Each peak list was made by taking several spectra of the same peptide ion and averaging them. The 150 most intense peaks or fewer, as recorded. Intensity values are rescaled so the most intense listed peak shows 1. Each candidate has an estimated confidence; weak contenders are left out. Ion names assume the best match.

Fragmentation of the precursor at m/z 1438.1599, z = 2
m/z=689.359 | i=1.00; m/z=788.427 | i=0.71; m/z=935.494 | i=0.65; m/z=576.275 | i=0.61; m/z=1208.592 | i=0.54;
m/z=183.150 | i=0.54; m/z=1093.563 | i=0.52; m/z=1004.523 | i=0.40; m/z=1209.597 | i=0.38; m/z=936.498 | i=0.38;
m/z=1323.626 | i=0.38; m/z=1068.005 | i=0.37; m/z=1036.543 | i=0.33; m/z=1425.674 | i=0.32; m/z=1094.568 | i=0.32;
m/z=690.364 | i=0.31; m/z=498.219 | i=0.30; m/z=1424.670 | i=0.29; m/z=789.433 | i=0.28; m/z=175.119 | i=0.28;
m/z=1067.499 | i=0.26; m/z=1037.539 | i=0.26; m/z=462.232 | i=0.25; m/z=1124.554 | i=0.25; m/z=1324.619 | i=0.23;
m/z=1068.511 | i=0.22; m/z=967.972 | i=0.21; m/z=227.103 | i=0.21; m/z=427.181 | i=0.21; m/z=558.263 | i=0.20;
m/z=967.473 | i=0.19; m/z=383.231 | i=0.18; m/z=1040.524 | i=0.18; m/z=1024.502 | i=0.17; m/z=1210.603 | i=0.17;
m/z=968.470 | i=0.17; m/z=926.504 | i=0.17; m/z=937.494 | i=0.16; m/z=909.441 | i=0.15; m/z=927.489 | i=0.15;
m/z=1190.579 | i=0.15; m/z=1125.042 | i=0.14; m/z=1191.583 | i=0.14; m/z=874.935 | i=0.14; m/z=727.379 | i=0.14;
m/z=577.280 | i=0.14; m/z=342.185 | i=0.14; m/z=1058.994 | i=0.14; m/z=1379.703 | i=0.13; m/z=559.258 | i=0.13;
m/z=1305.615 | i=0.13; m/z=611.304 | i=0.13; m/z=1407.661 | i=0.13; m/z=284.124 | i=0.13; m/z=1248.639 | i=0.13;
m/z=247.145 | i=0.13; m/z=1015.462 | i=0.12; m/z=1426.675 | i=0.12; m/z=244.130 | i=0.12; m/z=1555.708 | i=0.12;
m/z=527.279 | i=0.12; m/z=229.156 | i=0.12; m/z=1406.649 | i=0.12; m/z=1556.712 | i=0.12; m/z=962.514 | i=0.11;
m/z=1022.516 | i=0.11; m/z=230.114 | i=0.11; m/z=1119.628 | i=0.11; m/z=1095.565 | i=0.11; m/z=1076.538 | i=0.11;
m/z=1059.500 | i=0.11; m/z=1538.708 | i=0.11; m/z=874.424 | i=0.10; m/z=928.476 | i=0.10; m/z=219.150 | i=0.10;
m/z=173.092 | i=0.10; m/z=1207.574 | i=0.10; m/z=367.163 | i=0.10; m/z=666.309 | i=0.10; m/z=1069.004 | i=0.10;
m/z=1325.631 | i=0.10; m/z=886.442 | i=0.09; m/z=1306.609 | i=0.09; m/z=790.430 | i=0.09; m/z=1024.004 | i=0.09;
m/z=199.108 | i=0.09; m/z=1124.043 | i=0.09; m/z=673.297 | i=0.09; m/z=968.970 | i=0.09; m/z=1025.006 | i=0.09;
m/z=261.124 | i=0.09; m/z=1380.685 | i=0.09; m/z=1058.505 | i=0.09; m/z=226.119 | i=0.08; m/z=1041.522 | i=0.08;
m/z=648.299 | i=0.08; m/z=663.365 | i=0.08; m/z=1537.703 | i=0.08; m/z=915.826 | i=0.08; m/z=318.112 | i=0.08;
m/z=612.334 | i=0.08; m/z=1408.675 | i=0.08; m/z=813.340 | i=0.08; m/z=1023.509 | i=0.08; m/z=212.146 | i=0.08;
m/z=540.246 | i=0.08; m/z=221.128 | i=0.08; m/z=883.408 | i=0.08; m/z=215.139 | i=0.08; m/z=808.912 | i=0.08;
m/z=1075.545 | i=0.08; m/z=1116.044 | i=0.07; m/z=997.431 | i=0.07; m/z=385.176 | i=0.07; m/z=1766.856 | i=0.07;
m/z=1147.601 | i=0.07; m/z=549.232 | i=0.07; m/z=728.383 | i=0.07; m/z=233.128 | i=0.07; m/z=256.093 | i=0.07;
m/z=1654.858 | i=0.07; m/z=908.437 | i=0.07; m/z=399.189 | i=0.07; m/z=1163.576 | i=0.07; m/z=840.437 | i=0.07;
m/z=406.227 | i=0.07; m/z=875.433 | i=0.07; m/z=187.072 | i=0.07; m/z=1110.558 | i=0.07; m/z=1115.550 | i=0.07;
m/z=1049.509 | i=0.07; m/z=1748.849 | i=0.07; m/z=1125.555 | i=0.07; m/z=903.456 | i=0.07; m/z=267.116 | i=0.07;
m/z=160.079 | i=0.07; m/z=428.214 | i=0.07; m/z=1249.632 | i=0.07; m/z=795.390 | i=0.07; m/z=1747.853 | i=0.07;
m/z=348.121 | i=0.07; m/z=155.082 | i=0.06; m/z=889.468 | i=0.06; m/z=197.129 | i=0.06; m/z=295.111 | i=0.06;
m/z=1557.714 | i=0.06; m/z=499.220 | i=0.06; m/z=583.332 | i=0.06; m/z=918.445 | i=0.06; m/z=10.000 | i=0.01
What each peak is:
175.119: y1+
230.114: a2+
462.232: y4+
558.263: y5-H2O+
559.258: y5-H2O+ isotope
576.275: y5+
577.280: y5+ isotope
689.359: y6+
690.364: y6+ isotope
788.427: y7+
789.433: y7+ isotope
790.430: y7+ 2nd isotope
935.494: y8+
936.498: y8+ isotope
937.494: y8+ 2nd isotope
1036.543: y9+
1037.539: y9+ isotope
1075.545: y10-H2O+
1076.538: y10-NH3+
1093.563: y10+
1094.568: y10+ isotope
1095.565: y10+ 2nd isotope
1190.579: y11-NH3+
1191.583: y11-NH3+ isotope
1305.615: b11+
1306.609: b11+ isotope
1406.649: y13-NH3+
1407.661: y13-NH3+ isotope
1408.675: y13-NH3+ 2nd isotope
Sequence: EQEVYM[+15.9949]GEIPLM[+15.9949]TDNGTFVINGTER - 90%
Chemical formula: C122H191N31O45S2 | Theoretical neutral mass: 2874.3052 Da | Order not shown by the fragments: E1-L11, M12-N15, G22-E24

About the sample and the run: Material from Escherichia coli was analysed. Fragmentation: HCD.